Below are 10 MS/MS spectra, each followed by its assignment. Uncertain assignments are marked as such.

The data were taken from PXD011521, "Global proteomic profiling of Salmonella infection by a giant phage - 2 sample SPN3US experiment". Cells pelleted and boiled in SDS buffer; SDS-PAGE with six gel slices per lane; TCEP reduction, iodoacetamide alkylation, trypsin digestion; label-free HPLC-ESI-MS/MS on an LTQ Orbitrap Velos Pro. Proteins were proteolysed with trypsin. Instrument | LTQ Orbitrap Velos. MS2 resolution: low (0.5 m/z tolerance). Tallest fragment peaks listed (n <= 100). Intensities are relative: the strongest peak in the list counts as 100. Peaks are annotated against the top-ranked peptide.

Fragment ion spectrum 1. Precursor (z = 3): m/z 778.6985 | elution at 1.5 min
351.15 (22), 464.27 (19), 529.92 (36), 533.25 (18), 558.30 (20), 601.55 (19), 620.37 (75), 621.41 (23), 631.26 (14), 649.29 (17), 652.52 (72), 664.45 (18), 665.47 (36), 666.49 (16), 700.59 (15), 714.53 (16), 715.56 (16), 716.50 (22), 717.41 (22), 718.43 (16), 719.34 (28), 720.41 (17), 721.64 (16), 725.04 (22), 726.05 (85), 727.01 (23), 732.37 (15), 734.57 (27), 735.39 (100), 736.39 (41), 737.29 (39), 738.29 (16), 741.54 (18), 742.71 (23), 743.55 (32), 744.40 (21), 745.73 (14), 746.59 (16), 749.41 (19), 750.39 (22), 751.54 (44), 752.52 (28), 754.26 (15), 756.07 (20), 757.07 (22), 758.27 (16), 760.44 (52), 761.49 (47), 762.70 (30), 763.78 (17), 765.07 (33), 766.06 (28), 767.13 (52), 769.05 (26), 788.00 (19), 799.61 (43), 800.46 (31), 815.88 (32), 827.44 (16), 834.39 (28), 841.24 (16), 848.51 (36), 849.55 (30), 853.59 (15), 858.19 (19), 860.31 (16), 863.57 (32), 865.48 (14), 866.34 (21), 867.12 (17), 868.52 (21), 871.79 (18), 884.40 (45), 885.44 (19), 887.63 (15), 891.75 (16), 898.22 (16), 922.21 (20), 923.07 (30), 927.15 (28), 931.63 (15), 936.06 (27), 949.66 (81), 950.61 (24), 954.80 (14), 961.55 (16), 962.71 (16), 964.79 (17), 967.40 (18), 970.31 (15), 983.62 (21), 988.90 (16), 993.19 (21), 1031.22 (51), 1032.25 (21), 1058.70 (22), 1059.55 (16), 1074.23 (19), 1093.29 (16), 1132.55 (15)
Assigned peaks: 351.15 = y3, 464.27 = y4, 620.37 = y6, 735.39 = y7, 848.51 = y8, 961.55 = y9, 1058.70 = y10, 529.92 = y10 2+, 558.30 = y11 2+, 652.52 = y13 2+, 726.05 = y14 2+, 799.61 = y15 2+, 863.57 = y16 2+, 949.66 = y18 2+, 1031.22 = y19 2+, 884.40 = b8, 1132.55 = b10, 858.19 = b16 2+, 936.06 = b18 2+, 866.34 = b8-H2O, 621.41 = y6 M+1, 736.39 = y7 M+1, 885.44 = b8 M+1, 1059.55 = y10 M+1
Peptide candidates:
* GDTYN(+0.98)GQFFTSGPLIDGVLGM(+15.99)K, 0.90
* GDTYNGQ(+0.98)FFTSGPLIDGVLGM(+15.99)K, 0.05
The peaks do not settle the modification site.
Modifications: deamidation on N5 and oxidation on M21
Precursor neutral mass: 2333.074 Da

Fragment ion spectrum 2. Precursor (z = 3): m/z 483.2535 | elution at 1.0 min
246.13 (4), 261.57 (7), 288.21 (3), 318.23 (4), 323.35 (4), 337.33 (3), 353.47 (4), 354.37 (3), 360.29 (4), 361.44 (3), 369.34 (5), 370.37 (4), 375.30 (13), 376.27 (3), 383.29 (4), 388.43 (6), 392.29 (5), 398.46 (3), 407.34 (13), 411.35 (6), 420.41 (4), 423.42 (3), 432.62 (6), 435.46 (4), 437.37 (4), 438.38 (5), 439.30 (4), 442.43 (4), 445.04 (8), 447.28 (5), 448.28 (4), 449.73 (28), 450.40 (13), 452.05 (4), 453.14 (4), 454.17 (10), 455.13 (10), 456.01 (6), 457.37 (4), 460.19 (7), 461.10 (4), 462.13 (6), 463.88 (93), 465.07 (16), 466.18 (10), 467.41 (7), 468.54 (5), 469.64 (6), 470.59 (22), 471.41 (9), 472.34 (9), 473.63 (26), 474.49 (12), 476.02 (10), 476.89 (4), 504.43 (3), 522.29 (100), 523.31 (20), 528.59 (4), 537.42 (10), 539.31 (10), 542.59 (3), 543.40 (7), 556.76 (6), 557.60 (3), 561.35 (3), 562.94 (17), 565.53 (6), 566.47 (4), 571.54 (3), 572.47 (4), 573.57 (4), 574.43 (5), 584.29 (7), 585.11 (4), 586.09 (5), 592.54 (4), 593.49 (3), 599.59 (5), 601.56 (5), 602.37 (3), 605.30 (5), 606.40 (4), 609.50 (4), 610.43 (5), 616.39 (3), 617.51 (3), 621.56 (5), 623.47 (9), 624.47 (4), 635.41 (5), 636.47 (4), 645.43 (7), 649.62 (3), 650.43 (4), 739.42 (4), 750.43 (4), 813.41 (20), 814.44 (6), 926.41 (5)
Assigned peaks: 246.13 = y2, 375.30 = y3, 522.29 = y4, 635.41 = y5, 750.43 = y6, 584.29 = b6, 813.41 = b8, 407.34 = b8 2+, 926.41 = b9, 463.88 = b9 2+, 537.42 = b10 2+, 376.27 = y3 M+1, 523.31 = y4 M+1, 585.11 = b6 M+1, 814.44 = b8 M+1
Peptide candidates:
* KAN(+0.98)GLVNDIFEAR, 0.70
* KANGLVN(+0.98)DIFEAR, 0.05
* none of these, 0.25
The peaks do not settle the modification site.
Precursor neutral mass: 1446.739 Da

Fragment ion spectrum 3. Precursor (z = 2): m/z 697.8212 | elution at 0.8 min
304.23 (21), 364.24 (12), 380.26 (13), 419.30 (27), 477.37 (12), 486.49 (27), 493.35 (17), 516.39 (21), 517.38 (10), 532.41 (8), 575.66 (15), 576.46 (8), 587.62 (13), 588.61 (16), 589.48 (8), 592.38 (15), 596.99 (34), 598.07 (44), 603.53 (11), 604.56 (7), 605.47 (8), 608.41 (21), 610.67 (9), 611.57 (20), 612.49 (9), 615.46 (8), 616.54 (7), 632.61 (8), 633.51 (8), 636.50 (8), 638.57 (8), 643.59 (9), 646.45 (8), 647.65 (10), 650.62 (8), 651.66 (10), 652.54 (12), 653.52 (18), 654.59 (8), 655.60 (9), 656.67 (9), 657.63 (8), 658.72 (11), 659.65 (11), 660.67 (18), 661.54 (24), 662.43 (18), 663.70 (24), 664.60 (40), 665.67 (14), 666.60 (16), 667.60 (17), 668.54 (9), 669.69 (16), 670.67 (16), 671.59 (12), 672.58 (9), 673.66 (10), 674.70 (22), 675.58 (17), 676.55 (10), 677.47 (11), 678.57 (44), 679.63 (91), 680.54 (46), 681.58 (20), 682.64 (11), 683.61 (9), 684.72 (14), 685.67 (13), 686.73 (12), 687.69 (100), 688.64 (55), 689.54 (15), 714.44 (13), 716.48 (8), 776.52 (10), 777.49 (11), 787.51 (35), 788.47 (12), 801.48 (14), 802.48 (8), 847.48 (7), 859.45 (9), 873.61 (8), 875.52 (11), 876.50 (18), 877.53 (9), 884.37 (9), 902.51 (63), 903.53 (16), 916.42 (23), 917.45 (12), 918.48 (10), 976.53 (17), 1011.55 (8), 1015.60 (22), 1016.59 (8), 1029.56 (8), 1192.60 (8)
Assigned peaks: none
Peptide candidates: none found
Precursor neutral mass: 1393.628 Da

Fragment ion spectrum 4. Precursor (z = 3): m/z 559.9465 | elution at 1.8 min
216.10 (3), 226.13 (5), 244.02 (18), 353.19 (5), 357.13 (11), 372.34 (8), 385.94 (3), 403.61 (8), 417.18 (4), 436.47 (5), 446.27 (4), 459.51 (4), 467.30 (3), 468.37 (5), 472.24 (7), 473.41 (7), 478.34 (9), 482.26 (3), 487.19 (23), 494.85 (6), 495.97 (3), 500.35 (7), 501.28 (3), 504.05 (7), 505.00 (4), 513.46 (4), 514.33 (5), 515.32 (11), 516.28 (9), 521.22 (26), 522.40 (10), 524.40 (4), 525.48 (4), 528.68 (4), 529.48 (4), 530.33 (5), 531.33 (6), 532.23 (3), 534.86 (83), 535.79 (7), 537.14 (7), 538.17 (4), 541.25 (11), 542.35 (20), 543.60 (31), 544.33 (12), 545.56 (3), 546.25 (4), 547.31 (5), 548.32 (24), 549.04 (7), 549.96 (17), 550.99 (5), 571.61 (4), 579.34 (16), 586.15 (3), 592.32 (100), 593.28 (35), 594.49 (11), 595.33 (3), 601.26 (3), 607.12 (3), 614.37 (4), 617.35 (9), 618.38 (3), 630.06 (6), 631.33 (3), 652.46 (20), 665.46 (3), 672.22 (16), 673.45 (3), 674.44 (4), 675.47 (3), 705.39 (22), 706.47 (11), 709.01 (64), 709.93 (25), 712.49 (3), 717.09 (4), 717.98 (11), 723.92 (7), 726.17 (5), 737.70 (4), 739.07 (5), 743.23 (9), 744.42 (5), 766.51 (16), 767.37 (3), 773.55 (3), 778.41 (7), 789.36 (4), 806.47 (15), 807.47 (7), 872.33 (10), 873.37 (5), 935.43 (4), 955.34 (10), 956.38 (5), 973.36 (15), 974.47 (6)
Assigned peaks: 521.22 = y4, 592.32 = y5, 705.39 = y6, 806.47 = y7, 403.61 = y7 2+, 935.43 = y8, 717.98 = y13 2+, 244.02 = b2, 357.13 = b3, 472.24 = b4, 601.26 = b5, 672.22 = b6, 743.23 = b7, 872.33 = b8, 973.36 = b9, 487.19 = b9 2+, 543.60 = b10 2+, 579.34 = b11 2+, 766.51 = b14 2+, 652.46 = y12-H2O 2+, 955.34 = b9-H2O, 478.34 = b9-H2O 2+, 534.86 = b10-H2O 2+, 216.10 = a2, 522.40 = y4 M+1, 593.28 = y5 M+1, 706.47 = y6 M+1, 744.42 = b7 M+1, 807.47 = y7 M+1, 873.37 = b8 M+1, 974.47 = b9 M+1
Peptide candidates:
* NELN(+0.98)EAAETLANFLK, 0.98
Modifications: deamidation on N4
Precursor neutral mass: 1676.818 Da

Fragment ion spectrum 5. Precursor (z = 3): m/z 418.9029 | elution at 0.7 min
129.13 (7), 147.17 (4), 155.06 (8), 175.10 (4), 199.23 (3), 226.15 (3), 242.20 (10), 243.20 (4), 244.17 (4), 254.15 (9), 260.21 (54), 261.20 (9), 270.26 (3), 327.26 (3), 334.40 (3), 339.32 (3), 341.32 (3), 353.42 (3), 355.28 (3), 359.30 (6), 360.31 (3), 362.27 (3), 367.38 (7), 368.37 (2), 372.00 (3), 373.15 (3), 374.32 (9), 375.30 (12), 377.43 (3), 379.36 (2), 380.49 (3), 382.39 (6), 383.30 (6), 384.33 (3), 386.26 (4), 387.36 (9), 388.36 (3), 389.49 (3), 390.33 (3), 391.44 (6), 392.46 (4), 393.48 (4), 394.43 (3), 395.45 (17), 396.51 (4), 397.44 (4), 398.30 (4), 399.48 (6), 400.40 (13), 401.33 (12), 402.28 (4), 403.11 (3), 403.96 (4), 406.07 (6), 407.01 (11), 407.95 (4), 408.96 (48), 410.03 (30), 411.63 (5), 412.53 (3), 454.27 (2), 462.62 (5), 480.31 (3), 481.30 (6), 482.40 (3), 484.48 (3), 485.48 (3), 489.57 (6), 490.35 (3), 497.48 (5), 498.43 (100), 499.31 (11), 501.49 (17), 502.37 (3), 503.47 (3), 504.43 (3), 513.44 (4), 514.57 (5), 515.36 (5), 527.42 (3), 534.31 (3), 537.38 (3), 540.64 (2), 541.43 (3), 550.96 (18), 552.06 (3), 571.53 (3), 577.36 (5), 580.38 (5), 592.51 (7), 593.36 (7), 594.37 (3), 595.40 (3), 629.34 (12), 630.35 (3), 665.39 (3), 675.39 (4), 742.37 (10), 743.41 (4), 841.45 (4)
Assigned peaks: 147.17 = y1, 260.21 = y2, 375.30 = y3, 675.39 = y6, 501.49 = y9 2+, 550.96 = y10 2+, 155.06 = b2, 254.15 = b3, 481.30 = b5, 580.38 = b6, 498.43 = b10 2+, 242.20 = y2-H2O
Peptide candidates:
* (+26.02)-AGVLNVGDKDLK, 0.85
* none of these, 0.15
Modifications: an acetaldehyde adduct on the N-terminus
Precursor neutral mass: 1253.687 Da

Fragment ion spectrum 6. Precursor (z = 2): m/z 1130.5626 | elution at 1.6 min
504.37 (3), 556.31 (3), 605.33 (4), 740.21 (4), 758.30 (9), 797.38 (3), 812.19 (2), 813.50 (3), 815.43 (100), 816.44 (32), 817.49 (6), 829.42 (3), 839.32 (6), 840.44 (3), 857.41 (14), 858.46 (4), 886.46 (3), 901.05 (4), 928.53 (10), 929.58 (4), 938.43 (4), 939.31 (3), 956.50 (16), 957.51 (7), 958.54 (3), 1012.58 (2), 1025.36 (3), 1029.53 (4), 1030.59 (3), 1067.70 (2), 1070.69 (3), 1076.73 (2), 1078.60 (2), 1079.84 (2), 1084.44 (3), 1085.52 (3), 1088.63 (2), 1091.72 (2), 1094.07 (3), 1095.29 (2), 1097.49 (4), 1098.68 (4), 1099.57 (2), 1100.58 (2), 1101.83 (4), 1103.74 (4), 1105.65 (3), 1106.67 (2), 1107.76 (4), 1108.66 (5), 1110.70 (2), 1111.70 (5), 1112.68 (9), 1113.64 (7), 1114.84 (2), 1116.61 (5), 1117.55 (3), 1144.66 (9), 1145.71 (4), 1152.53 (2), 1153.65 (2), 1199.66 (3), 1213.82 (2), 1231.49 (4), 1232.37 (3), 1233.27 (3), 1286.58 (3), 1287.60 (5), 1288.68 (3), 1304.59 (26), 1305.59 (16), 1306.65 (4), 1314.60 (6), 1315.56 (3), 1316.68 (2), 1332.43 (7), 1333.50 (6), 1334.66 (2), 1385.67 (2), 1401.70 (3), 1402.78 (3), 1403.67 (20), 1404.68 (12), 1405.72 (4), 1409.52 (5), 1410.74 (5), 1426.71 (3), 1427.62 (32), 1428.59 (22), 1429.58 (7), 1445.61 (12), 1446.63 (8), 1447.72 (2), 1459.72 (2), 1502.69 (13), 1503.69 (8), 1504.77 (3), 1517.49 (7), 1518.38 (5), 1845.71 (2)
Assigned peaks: 504.37 = y4, 605.33 = y5, 815.43 = y7, 928.53 = y8, 1029.53 = y9, 1144.66 = y10, 1304.59 = y11, 1403.67 = y12, 1502.69 = y13, 758.30 = b7, 857.41 = b8, 956.50 = b9, 1116.61 = b10, 1231.49 = b11, 1445.61 = b13, 797.38 = y7-H2O, 1012.58 = y9-NH3, 1286.58 = y11-H2O, 1287.60 = y11-NH3, 1385.67 = y12-H2O, 839.32 = b8-H2O, 938.43 = b9-H2O, 1314.60 = b12-H2O, 1427.62 = b13-H2O, 829.42 = a8, 816.44 = y7 M+1, 858.46 = b8 M+1, 929.58 = y8 M+1, 939.31 = b9-H2O M+1, 957.51 = b9 M+1, 1030.59 = y9 M+1, 1117.55 = b10 M+1, 1145.71 = y10 M+1, 1232.37 = b11 M+1, 1288.68 = y11-NH3 M+1, 1305.59 = y11 M+1, 1404.68 = y12 M+1, 1446.63 = b13 M+1, 1503.69 = y13 M+1
Peptide candidates:
* N(+0.98)SVIDEVVVC(+57.02)DTIPLTDEIK, 0.95
Modifications: deamidation on N1 and carbamidomethylation on C10
Precursor neutral mass: 2259.111 Da

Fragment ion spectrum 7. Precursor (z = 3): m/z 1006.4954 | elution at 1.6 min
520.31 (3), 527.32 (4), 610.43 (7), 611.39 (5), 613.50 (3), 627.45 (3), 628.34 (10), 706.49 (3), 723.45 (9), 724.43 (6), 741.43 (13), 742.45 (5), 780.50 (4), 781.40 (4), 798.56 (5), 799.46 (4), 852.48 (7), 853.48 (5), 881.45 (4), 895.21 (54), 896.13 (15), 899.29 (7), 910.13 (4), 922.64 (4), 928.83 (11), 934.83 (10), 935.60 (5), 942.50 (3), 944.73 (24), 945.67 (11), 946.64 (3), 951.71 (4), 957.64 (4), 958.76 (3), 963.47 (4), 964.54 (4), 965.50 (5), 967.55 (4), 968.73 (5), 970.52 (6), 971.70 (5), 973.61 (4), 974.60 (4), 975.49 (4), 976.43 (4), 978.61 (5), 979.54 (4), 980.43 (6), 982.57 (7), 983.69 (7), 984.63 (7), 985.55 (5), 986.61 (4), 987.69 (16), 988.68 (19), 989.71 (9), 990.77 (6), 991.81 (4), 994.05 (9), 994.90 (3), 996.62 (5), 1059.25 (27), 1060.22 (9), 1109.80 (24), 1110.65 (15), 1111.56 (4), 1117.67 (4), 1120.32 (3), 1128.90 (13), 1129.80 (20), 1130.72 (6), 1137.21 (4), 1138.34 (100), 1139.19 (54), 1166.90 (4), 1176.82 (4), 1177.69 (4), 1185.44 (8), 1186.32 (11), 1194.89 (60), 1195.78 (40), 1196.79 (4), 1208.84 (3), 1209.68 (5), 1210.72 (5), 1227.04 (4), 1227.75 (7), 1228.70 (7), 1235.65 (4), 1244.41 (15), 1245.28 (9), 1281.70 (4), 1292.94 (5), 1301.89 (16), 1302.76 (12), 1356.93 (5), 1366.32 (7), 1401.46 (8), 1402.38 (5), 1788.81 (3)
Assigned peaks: 628.34 = b6, 741.43 = b7, 798.56 = b8, 1227.75 = b12, 1788.81 = b17, 895.21 = b17 2+, 944.73 = b18 2+, 965.50 = y8-H2O, 723.45 = b7-H2O, 780.50 = b8-H2O, 881.45 = b9-H2O, 982.57 = b10-H2O, 1209.68 = b12-H2O, 742.45 = b7 M+1
Peptide candidates:
* TLAQDVLGTTQVPYGDEVFDFGKP(+15.99)FEK, 0.20
* TLAQDVLGTTQVP(+15.99)YGDEVFDFGKPFEK, 0.15
* none of these, 0.65
The peaks do not settle the modification site.
Precursor neutral mass: 3016.464 Da

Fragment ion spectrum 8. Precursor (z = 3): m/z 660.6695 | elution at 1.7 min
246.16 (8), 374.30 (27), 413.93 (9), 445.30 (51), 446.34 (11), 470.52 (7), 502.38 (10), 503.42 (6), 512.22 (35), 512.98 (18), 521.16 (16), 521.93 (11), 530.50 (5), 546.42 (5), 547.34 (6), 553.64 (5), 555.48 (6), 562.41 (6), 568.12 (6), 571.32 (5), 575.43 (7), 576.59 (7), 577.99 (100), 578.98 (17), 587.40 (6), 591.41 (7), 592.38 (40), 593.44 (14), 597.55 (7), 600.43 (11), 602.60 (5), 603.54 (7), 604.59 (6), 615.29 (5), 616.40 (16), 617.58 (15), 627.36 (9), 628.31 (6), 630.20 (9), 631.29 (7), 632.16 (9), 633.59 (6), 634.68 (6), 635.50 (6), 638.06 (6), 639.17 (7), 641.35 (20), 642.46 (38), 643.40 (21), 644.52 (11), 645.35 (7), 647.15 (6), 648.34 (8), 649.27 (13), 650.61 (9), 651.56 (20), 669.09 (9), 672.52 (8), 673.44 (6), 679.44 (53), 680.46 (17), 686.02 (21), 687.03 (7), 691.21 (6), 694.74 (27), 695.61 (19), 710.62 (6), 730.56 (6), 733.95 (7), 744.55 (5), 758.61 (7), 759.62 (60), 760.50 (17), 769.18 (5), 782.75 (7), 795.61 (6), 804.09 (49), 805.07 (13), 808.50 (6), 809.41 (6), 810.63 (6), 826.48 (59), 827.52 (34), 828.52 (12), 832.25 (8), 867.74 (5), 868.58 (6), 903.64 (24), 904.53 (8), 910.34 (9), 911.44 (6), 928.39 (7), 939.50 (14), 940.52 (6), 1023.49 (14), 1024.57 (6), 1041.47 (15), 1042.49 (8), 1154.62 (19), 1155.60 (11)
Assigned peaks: 246.16 = y2, 374.30 = y3, 445.30 = y4, 592.38 = y5, 679.44 = y6, 826.48 = y7, 413.93 = y7 2+, 939.50 = y8, 600.43 = b5, 928.39 = b8, 1041.47 = b9, 1154.62 = b10, 577.99 = b10 2+, 651.56 = b11 2+, 804.09 = b14 2+, 903.64 = b16 2+, 808.50 = y7-H2O, 512.22 = b9-H2O 2+, 642.46 = b11-H2O 2+, 686.02 = b12-H2O 2+, 759.62 = b13-H2O 2+, 446.34 = y4 M+1, 593.44 = y5 M+1, 680.46 = y6 M+1, 940.52 = y8 M+1, 1042.49 = b9 M+1, 1155.60 = b10 M+1
Peptide candidates:
* (+26.02)-EGINC(+57.02)NLTLLFSFAQAR, 0.60
* none of these, 0.40
Precursor neutral mass: 1978.987 Da

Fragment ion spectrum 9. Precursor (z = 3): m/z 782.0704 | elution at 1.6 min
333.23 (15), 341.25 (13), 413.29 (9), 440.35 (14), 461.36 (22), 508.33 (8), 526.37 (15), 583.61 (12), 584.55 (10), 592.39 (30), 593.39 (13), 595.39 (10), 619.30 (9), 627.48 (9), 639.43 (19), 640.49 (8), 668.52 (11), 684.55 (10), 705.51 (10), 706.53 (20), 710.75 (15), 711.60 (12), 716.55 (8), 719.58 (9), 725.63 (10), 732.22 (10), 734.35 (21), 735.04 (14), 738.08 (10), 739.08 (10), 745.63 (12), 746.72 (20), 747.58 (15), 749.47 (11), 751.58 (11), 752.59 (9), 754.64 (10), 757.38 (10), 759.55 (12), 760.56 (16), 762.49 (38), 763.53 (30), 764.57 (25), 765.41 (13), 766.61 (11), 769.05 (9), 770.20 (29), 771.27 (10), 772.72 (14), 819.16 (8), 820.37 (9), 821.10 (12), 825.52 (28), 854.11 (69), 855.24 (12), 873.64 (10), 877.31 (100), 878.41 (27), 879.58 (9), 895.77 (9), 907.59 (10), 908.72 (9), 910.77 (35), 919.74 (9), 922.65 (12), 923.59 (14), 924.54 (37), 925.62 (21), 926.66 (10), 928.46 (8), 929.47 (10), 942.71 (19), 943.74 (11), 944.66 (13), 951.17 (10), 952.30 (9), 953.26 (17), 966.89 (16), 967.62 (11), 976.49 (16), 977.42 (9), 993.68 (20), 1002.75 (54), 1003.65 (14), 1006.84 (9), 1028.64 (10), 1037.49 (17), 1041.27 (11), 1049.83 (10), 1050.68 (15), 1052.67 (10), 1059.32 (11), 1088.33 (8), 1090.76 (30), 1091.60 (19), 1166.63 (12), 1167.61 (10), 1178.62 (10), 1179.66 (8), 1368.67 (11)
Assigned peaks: 333.23 = y3, 461.36 = y4, 592.39 = y5, 705.51 = y6, 762.49 = y7, 976.49 = y9, 1091.60 = y10, 1178.62 = y11, 760.56 = y14 2+, 953.26 = y18 2+, 1002.75 = y19 2+, 341.25 = b4, 440.35 = b5, 825.52 = b9, 924.54 = b10, 1166.63 = b12, 627.48 = b13 2+, 1368.67 = b14, 877.31 = b18 2+, 942.71 = b19 2+, 1006.84 = b20 2+, 907.59 = b10-NH3, 593.39 = y5 M+1, 925.62 = b10 M+1, 977.42 = y9 M+1, 1167.61 = b12 M+1, 1179.66 = y11 M+1
Peptide candidates:
* VAAVVNN(+0.98)GVVLESDVDGLMQSVK, 0.85
* VAAVVN(+0.98)NGVVLESDVDGLMQSVK, 0.10
The peaks do not settle the modification site.
Modifications: deamidation on N7
Precursor neutral mass: 2343.189 Da

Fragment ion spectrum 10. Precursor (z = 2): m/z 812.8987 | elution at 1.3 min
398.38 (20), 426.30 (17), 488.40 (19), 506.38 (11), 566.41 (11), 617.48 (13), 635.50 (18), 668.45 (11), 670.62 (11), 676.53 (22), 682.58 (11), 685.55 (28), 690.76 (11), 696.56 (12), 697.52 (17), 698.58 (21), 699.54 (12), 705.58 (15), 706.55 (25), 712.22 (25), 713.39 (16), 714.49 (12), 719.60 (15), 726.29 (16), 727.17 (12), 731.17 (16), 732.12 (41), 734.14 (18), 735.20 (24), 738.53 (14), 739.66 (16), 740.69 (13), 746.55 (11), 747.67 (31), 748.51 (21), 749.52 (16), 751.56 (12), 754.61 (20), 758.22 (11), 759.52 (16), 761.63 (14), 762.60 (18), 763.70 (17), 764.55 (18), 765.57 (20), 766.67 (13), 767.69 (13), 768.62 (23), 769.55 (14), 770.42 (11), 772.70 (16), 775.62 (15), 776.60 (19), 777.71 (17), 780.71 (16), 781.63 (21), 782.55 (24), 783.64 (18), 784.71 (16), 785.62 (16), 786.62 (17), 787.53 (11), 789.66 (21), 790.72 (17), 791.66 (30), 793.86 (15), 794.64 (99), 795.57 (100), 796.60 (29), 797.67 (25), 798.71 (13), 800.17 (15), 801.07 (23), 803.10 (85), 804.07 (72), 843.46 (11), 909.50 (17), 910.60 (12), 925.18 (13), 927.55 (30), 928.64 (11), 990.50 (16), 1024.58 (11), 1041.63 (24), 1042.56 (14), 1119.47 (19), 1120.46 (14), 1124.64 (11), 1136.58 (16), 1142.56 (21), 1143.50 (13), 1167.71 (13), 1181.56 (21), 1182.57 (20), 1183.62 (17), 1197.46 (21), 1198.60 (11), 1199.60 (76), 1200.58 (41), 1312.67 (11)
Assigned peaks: 506.38 = y3, 635.50 = y4, 764.55 = y5, 927.55 = y6, 1041.63 = y7, 1142.56 = y8, 1199.60 = y9, 1312.67 = y10, 426.30 = b5, 698.58 = b8, 990.50 = b10, 488.40 = y3-H2O, 566.41 = b7-H2O, 843.46 = b9-H2O, 398.38 = a5, 699.54 = b8 M+1, 928.64 = y6 M+1, 1042.56 = y7 M+1, 1143.50 = y8 M+1, 1200.58 = y9 M+1
Peptide candidates:
* VGVGLGTNYEEW(+31.99)LR, 0.85
* none of these, 0.15
Modifications: dioxidation on W12
Precursor neutral mass: 1623.783 Da